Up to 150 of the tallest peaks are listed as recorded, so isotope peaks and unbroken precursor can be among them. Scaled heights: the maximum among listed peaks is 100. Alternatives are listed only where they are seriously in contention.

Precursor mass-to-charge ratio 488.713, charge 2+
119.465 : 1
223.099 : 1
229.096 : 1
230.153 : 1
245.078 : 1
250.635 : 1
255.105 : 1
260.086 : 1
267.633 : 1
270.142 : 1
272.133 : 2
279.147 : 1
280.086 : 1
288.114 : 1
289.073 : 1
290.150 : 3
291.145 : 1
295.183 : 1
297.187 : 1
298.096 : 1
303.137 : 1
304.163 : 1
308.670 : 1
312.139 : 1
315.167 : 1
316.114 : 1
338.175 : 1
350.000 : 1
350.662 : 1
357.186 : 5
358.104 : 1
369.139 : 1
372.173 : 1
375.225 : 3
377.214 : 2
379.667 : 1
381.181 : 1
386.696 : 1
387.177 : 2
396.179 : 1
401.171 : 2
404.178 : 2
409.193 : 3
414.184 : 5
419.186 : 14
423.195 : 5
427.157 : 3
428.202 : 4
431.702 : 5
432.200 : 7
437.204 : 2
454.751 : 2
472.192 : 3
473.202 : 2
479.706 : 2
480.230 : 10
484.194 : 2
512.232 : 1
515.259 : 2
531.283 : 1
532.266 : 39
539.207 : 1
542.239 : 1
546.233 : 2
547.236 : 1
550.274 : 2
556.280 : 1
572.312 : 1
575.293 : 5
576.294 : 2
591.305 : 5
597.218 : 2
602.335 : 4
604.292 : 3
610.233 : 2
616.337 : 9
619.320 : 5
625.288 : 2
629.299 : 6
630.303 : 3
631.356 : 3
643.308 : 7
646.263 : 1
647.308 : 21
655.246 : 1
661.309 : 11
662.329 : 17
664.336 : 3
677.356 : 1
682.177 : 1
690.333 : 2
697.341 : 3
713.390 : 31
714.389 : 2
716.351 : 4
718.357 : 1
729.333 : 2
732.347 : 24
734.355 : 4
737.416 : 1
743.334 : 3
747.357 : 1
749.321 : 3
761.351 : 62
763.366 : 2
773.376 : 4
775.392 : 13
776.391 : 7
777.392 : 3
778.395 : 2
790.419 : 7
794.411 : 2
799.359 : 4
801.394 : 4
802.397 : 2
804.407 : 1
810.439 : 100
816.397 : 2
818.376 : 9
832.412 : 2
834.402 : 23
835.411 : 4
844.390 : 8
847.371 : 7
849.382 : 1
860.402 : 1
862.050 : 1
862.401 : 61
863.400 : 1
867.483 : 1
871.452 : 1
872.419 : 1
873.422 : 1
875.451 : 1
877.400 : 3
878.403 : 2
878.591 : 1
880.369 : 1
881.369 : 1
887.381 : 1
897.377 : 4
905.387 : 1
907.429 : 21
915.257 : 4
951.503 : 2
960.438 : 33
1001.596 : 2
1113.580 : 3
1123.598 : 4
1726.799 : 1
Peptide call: EDAELEDR (confidence 99%)
Modified residues: none
Chemical formula: C38H61N11O19
Calculated monoisotopic mass: 975.4145 Da
Matched intensity: 14%
Cleavages seen: 5 of 7
Organism: Periconia digitata
Stretches of unproven order: E6-R8
Assigned peaks:
y4: 532.266
y6: 732.347
y3: 419.186
y5: 661.309
y5-H2O: 643.308
y7: 847.371
precursor-H2O^2: 479.706
y3-H2O: 401.171
y2-H2O: 272.133
b3-H2O: 298.096
b3: 316.114
a3: 288.114
b2: 245.078

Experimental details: Taxon: Periconia digitata. The sample: strain: Y3 (CNCM I-4278); material: mycelium. Digestion was done with trypsin. Spectra from timsTOF Pro.